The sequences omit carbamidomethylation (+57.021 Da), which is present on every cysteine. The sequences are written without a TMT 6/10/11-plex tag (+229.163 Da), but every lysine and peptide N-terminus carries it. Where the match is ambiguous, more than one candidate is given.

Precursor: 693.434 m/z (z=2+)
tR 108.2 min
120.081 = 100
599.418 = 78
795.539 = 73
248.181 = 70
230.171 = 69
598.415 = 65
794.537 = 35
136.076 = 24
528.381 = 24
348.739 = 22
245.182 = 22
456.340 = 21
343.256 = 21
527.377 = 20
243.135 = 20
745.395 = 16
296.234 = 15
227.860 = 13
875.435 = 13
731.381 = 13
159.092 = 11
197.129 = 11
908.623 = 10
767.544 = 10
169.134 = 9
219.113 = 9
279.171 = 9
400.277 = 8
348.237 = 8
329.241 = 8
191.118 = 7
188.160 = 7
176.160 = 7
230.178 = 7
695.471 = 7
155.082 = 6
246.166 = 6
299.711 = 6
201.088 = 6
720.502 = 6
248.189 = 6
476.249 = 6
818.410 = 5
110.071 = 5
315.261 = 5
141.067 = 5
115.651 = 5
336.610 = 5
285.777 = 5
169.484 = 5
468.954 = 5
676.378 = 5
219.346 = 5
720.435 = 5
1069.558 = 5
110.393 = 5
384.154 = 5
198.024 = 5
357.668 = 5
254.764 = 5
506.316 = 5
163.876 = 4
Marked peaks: 279.171 = y2 +FL | 343.256 = b1 +L | 456.340 = b2 +I | 527.377 = b3 +A | 598.415 = b4 +A | 695.471 = b5 +P | 794.537 = b6 +V | 315.261 = a1 | 120.081 = imm(F) | 230.171 = intact tag
Possible sequences: {"LIAAPVLEAFL": "very strong, 99%"}
PTMs: only the fixed ones
Elemental formula: C65[13C]4H113N12[15N]O16
Calculated monoisotopic mass: 1384.8533 Da
Intensity explained: 35%
Cleavages seen: 7 of 10
Order taken from the database: L7-A9, F10-L11

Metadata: This one is from Drosophila melanogaster. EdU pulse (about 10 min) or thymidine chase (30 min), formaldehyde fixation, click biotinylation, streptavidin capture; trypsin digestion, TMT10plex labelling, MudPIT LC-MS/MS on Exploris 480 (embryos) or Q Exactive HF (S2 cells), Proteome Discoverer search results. Conditions of this sample: extract: iPOND streptavidin pull-down of EdU-labelled nascent chromatin; multiplexed conditions: EdU pulse and thymidine chase replicates. Enzymatic digestion was performed using trypsin. Fragmentation: HCD.